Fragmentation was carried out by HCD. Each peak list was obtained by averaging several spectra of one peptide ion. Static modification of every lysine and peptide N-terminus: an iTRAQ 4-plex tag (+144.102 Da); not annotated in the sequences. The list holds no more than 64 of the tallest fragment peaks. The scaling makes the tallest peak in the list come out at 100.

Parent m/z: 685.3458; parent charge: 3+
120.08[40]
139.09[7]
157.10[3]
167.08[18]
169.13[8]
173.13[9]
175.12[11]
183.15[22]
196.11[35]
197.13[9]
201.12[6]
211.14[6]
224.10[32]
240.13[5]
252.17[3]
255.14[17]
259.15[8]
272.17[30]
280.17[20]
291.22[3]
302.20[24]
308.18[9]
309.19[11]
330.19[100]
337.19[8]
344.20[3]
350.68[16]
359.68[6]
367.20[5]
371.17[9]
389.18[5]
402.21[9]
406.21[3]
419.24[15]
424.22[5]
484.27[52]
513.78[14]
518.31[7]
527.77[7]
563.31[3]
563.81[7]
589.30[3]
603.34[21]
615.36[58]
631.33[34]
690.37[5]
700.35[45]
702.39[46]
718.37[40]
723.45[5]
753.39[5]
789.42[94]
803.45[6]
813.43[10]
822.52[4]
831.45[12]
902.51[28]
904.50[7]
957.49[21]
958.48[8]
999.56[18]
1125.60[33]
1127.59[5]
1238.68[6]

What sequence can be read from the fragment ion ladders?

A precursor at m/z 685.3458 with charge 3+ means a neutral mass of 2053.016 Da.

y ladder, starting at 19.018 for water plus a proton, read from the C-terminus:
y1 175.12: +156.10 = R
y2 272.17: +97.05 = P
y3 419.24: +147.07 = F
y4 518.31: +99.07 = V
y5 615.36: +97.05 = P
y6 702.39: +87.03 = S
y7 789.42: +87.03 = S
y8 902.51: +113.09 = L/I
y9 999.56: +97.05 = P
Whole peptide (MH+) minus the last y ion: 1054.46 = an unassigned stretch

b fragments, read from the N-terminus, starting with one proton (1.007):
b? 259.15: +258.14 = possibly N, or G + G, after taking off the terminal +144.10
b? 330.19: +71.04 = A
b? 484.27: +154.08 = a gap that may be G + P (this step gives no order)
b? 631.33: +147.06 = F
b? 718.37: +87.04 = S
b? 831.45: +113.08 = L/I

Between the cleavages of b 831.45 and y 999.56, by the precursor mass: 224.02 = an unassigned stretch

That gives [gap 258.14]A[gap 154.08]FSL[gap 224.02]PLSSPVFPR; these steps do not settle the rest. L is written for L/I.

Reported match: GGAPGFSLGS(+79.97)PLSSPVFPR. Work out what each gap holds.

The gap of 258.14 is (+144.10)-GG, calculated 258.145.
The gap of 154.08 is PG, calculated 154.074.
The gap of 224.02 is GS(+79.97), calculated 224.020.
Peptide mass: 2053.016 Da (calculated).

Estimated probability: 0.99
Explained peaks: 120.08: Imm-F; 169.13: int PV-CO; 173.13: int SL-CO; 175.12: y1; 183.15: int PL-CO; 197.13: int PV; 201.12: int SL; 211.14: int PL; 255.14: y2-NH3; 259.15: b2; 272.17: y2; 302.20: a3; 308.18: y5^2+; 330.19: b3; 344.20: int PVF; 389.18: int PGFS; 402.21: y3-NH3; 419.24: y3; 484.27: b5; 518.31: y4; 563.31: y11-H3PO4^2+; 603.34: a6; 615.36: y5; 631.33: b6; 690.37: a7; 700.35: b7-H2O; 702.39: y6; 718.37: b7; 789.42: y7; 803.45: a8; 813.43: b8-H2O; 831.45: b8; 902.51: y8; 957.49: b10-H3PO4; 958.48: b10-H3PO4 iso1; 999.56: y9; 1125.60: y11-H3PO4; 1238.68: y12-H3PO4